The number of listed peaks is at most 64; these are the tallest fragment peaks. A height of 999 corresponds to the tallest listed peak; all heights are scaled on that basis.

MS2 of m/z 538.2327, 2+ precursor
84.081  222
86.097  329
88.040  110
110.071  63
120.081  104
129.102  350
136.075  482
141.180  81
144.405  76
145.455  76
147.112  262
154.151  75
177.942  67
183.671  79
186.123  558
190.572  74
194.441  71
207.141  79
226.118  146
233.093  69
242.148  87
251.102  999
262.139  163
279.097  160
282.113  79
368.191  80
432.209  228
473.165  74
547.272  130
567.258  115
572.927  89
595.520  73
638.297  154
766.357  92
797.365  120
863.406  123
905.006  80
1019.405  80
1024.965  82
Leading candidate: DYSYGEVDK, probability 98%
Molecular formula: C47H66N10O19 | Calculated monoisotopic mass: 1074.4506 Da | Matched intensity: 47% | Cleavages seen: 4 of 8 | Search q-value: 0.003 | Protein match: long-chain-fatty-acid--CoA ligase (zgc:101540, A0A671VUI8) | Location: 78-86 | Observed mass: 1074.451 Da | Order not fixed by the main ion series: D1-Y2, S3-Y4, G5-V7
What each peak is: {"84.081": "imm(K-NH3)", "88.040": "a(1)", "129.102": "y(1)-H2O", "136.075": "imm(Y)", "147.112": "y(1)", "251.102": "a(2)", "262.139": "y(2)", "279.097": "b(2)", "547.272": "y(5)", "797.365": "y(7)"}
Likely interfering peptide: NVPQAAMSMK (2+), giving y(5) 567.258, y(6) 638.297, y(7) 766.357, y(8) 863.406

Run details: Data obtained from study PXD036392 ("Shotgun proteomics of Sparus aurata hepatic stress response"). Sample: Sparus aurata. Experimental condition: material: liver; trial: net handling; time: 45 days. Proteolytic enzyme: trypsin. Which instrument? Q Exactive.